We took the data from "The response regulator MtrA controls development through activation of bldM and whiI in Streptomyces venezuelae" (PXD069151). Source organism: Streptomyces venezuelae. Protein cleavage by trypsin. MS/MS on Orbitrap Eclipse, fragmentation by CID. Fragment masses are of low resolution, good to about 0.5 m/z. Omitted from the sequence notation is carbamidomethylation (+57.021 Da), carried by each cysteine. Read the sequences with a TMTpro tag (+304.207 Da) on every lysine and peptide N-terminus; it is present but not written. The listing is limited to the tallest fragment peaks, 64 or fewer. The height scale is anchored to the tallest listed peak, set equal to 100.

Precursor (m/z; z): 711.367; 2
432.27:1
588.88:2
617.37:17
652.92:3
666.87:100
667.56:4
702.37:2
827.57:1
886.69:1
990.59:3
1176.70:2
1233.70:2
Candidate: FVEFYGEGVA
Confidence: fairly high
Alternatives: none found
Modified residues: only the fixed ones | Molecular formula: C62[13C]7H97N11[15N]2O19 | Monoisotopic mass: 1420.7199 Da | Bond coverage: 4 of 9 | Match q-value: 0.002 | Source protein: Aconitate hydratase (acnA, A0A5P2AM22) | Residues: 275-284 | Order not fixed by the main ion series: F1-F4, G6-E7, V9-A10
Fragment matches: y5+ (432.27) | b8++ (617.37) | b4+ (827.57) | b5+ (990.59) | b7+ (1176.70) | b8+ (1233.70)